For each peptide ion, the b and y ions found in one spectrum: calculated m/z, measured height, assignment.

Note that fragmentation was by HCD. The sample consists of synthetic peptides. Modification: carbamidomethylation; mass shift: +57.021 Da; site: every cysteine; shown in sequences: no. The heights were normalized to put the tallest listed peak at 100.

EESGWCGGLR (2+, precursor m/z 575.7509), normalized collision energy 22
(562.277 100) y5
(402.246 52) y4
(892.409 48) y8
(446.708 32) y8++
(259.092 21) b2
(805.377 18) y7
(748.356 17) y6
(175.119 13) y1
(374.682 12) y6++
(345.224 6) y3
(589.225 6) b5
(288.203 4) y2
(403.192 4) y7++
(1021.452 4) y9

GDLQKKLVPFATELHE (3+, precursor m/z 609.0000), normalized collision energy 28
(472.230 100) y8++
(943.452 36) y8
(882.541 33) b8
(441.774 31) b8++
(699.331 23) y6
(846.399 14) y7
(628.294 12) y5
(285.119 11) y2
(398.203 7) y3
(770.940 7) b14++
(783.472 7) b7
(714.398 6) b13++
(563.835 5) b10++
(670.388 5) b6
(286.140 4) b3
(392.240 4) b7++
(414.198 4) b4
(490.300 4) b9++
(521.764 4) y9++
(527.246 4) y4
(599.353 4) b11++
(706.401 4) y12++
(148.060 2) y1
(173.056 2) b2
(770.430 2) y13++
(642.353 1) y11++

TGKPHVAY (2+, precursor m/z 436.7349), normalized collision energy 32
(521.283 100) b5
(182.081 81) y1
(253.118 42) y2
(586.298 36) y5
(310.679 35) b6++
(261.145 27) b5++
(620.352 23) b6
(346.198 20) b7++
(159.076 16) b2
(771.415 13) y7
(691.389 10) b7
(489.246 9) y4
(714.393 8) y6
(287.171 6) b3
(386.211 5) y7++
(352.187 2) y3
(357.700 2) y6++

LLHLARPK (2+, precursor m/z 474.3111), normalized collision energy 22
(361.227 100) y6++
(364.234 21) b3
(584.388 21) y5
(471.304 16) y4
(721.447 11) y6
(417.769 10) y7++
(477.318 7) b4
(244.166 5) y2
(704.457 5) b6
(227.175 3) b2
(147.113 2) y1
(352.732 2) b6++
(400.267 2) y3
(548.355 1) b5

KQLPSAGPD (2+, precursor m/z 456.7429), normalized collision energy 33
(231.098 100) y2
(288.119 31) y3
(543.241 29) y6
(370.245 25) b3
(682.388 25) b7
(625.367 9) b6
(784.384 7) y8
(257.161 6) b2
(359.156 6) y4
(554.330 6) b5
(446.188 4) y5
(656.325 4) y7
(313.187 2) b6++

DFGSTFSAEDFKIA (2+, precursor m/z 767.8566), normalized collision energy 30
(263.103 100) b2
(320.124 64) b3
(880.441 53) y8
(331.234 44) y3
(1272.611 44) y12
(203.139 40) y2
(1027.510 37) y9
(1128.557 29) y10
(478.302 26) y4
(407.156 22) b4
(793.409 21) y7
(722.372 17) y6
(593.329 15) y5
(1215.589 13) y11
(655.272 9) b6
(508.204 8) b5
(942.384 8) b9
(1057.411 7) b10
(742.304 6) b7
(813.341 6) b8
(1204.479 5) b11

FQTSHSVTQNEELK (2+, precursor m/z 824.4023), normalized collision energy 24
(686.839 100) y12++
(1047.532 85) y9
(861.431 69) y7
(276.134 65) b2
(260.197 53) y2
(1372.670 50) y12
(1184.591 44) y10
(601.273 42) b5
(787.373 40) b7
(1388.608 40) b12
(694.807 33) b12++
(592.799 32) y10++
(960.500 32) y8
(688.305 29) b6
(1271.623 29) y11
(147.113 26) y1
(636.315 26) y11++
(1501.692 25) b13
(751.350 20) b13++
(750.868 19) y13++
(389.239 18) y3
(760.384 18) y6
(1259.565 17) b11
(632.325 16) y5
(377.182 15) b3
(888.421 14) b8
(1016.480 12) b9
(630.286 11) b11++
(518.282 8) y4
(464.214 6) b4
(565.765 6) b10++
(1130.522 6) b10

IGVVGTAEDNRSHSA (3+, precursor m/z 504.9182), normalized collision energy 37
(1144.498 100) y11
(171.113 75) b2
(986.429 69) y9
(572.753 67) y11++
(915.391 64) y8
(671.322 63) y6
(786.349 55) y7
(270.181 52) b3
(493.718 44) y9++
(622.287 41) y12++
(177.087 26) y2
(544.242 25) y10++
(1087.476 25) y10
(1243.566 18) y12
(314.146 17) y3
(458.199 14) y8++
(336.165 11) y6++
(401.178 11) y4

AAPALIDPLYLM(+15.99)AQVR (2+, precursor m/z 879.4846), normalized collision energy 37
(1106.603 100) y9
(311.171 77) b4
(240.134 69) b3
(424.255 54) b5
(1221.630 35) y10
(175.119 27) y1
(473.283 19) y4
(733.403 15) y6
(896.466 15) y7
(1334.714 15) y11
(620.318 12) y5
(143.081 8) b2
(274.187 8) y2
(402.246 8) y3
(1009.550 8) y8
(1025.567 8) b10
(537.340 4) b6
(553.805 4) y9++
(1447.798 4) y12

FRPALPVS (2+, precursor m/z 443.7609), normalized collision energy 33
(585.351 100) b5
(341.705 11) b6++
(472.267 10) b4
(106.050 7) y1
(302.171 6) y3
(781.472 5) b7
(304.177 4) b2
(293.179 2) b5++
(205.118 1) y2
(401.230 1) b3